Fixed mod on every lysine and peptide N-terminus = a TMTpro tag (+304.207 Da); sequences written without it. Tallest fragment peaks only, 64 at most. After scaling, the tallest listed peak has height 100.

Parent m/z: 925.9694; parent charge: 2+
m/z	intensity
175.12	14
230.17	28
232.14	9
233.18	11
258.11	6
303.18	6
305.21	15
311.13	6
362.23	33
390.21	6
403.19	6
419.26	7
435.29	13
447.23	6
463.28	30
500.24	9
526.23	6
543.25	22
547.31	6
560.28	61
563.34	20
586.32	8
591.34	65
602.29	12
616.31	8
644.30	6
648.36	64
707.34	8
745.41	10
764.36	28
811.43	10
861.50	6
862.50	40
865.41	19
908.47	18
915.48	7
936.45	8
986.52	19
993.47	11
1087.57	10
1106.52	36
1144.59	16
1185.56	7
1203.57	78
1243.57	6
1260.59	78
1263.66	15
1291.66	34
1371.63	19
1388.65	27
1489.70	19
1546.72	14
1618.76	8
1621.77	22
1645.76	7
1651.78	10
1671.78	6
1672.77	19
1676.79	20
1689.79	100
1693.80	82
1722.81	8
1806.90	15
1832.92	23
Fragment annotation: 175.12 = y1 | 232.14 = y2 | 258.11 = int(P(ox)GS) | 303.18 = y3 | 305.21 = intact tag | 362.23 = b1 | 390.21 = y4 | 435.29 = a2 | 447.23 = y5 | 463.28 = b2 | 543.25 = y6-NH3 | 560.28 = y6 | 563.34 = a3 | 591.34 = b3 | 602.29 = y13++ | 648.36 = b4 | 707.34 = y7 | 745.41 = b5 | 764.36 = y8 | 865.41 = y9 | 915.48 = b7 | 936.45 = y10 | 986.52 = b8 | 993.47 = y11 | 1087.57 = b9 | 1106.52 = y12 | 1144.59 = b10 | 1185.56 = y13-H2O | 1203.57 = y13 | 1243.57 = y14-NH3 | 1260.59 = y14 | 1263.66 = a11 | 1291.66 = b11 | 1371.63 = y15-NH3 | 1388.65 = y15 | 1489.70 = y16
Interpretation: GTQGPP(ox)GATGFP(ox)GSAGR, strong, 90%
Modified residues: oxidation on P6 and oxidation on P12; Formula: C72[13C]7H124N22[15N]2O27; Intensity explained: 62%; Bond coverage: 16 of 16; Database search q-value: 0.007; Source protein: Collagen alpha-2(V) chain (Col5a2, Q3U962); Taxon: Mus musculus; Order taken from the database: none

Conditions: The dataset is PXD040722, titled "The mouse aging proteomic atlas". The biological source of the sample is Mus musculus. Conditions of this sample: strain: C57BL/6J; genotype: wild type; mixed in run: ages 6, 15, 24 and 30 months. Protein cleavage by trypsin. Spectrometer: Orbitrap Fusion Lumos.